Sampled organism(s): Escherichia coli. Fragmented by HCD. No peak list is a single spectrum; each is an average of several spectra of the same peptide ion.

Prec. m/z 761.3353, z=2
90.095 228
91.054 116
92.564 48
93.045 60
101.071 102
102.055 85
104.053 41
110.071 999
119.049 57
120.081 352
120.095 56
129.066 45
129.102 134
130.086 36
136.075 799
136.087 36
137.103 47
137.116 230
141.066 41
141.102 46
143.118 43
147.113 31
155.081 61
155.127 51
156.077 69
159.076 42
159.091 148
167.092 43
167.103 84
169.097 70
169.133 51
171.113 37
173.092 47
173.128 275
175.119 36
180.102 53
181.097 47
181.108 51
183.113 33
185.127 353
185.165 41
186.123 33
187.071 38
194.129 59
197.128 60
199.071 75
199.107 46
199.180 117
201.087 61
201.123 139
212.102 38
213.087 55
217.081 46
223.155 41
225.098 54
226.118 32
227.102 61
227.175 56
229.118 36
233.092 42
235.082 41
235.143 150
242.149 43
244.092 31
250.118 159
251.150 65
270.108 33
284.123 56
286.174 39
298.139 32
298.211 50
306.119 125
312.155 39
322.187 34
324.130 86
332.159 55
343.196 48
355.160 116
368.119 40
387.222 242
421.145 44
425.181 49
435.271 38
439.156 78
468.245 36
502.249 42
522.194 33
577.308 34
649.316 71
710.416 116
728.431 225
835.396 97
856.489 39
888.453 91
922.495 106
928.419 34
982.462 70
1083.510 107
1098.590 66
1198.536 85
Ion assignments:
110.07,Imm-H
185.13,y1
120.08,Imm-F
387.22,y3
159.09,Imm-W
306.12,b3-H2O
1083.51,y8
835.40,y6
324.13,b3
1198.54,y9
439.16,b4
649.32,y5
982.46,y7
421.15,b4-H2O
159.08,a2
502.25,y4
368.12,internal DHD
286.17,y2
187.07,b2
522.19,b5-H2O
Assignment: ADHDTFWFDTTR(+10)
Confidence in the match: very high
Modifications: a heavy SILAC label on R12
Molecular formula: C62[13C]6H90N14[15N]4O22
Theoretical neutral mass: 1520.6560 Da
Explained intensity: 33%
Bonds covered: 10 of 11
Organism: Escherichia coli
Order not shown by the fragments: A1-D2